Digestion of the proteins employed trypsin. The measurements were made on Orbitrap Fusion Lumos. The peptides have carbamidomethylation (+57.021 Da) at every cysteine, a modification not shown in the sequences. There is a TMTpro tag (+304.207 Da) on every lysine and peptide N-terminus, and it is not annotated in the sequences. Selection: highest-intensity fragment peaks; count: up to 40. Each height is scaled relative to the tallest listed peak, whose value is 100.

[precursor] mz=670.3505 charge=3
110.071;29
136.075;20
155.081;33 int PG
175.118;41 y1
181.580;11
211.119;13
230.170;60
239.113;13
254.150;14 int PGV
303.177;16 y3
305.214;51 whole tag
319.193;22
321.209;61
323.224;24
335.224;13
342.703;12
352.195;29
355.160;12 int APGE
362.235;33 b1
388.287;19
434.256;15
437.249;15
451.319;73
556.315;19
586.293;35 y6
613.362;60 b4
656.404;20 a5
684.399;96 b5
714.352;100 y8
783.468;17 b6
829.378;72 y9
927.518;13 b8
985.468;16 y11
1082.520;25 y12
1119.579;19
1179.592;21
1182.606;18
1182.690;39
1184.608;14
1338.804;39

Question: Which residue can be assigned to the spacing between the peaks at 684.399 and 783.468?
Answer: It works out to 99.069, which fits valine (V) (residue mass 99.068).

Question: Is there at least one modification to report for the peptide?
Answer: Yes - deamidation on N12.

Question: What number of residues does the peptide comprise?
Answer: Residues: 20.

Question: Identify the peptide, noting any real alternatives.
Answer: GPPGAVGSPGVN(deam)GAPGEAGR (prob. 0.99)

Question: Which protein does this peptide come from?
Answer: Collagen alpha-2(I) chain (Col1a2, Q01149), residues 913 to 932.